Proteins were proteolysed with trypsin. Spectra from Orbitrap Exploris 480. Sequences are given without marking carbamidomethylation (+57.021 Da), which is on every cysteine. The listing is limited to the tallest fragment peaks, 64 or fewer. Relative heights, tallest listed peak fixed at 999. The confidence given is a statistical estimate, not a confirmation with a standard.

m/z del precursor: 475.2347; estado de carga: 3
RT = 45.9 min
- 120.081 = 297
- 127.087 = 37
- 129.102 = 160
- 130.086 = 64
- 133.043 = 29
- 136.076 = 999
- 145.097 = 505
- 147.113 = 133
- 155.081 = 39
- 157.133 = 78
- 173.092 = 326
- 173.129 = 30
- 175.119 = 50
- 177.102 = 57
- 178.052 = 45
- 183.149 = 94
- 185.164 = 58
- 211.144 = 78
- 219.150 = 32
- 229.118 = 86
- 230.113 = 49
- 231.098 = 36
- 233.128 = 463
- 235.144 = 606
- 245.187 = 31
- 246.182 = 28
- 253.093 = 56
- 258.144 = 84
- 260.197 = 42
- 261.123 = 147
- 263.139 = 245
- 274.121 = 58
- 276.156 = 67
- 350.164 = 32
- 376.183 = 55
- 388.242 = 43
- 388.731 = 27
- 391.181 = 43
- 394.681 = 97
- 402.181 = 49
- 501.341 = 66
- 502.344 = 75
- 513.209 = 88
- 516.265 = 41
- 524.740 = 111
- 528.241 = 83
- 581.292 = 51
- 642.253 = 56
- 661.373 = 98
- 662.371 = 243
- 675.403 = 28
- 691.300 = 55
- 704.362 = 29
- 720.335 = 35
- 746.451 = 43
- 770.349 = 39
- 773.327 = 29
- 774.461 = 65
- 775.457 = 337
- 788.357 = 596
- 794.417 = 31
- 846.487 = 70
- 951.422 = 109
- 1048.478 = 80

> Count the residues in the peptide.
11 residues in total.

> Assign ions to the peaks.
y1 147.113, y2 276.156, y3 391.181, y4 528.241, y5 691.300, y6 788.357, y6++ 394.681, y7 951.422, y8 1048.478, y8++ 524.740, y8+++ 350.164, b2 263.139, y1-H2O 129.102, y1-NH3 130.086, y2-H2O 258.144, y6-H2O 770.349, a2 235.144, int LP-CO 183.149, int LP 211.144, int PY-CO 233.128, int HD 253.093, int PY 261.123, int PYHD 513.209, int PYHDE 642.253, int PYPYHD 773.327, immonium Y 136.076

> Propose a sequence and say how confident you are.
1. YVLPYPYHDEK - 0.99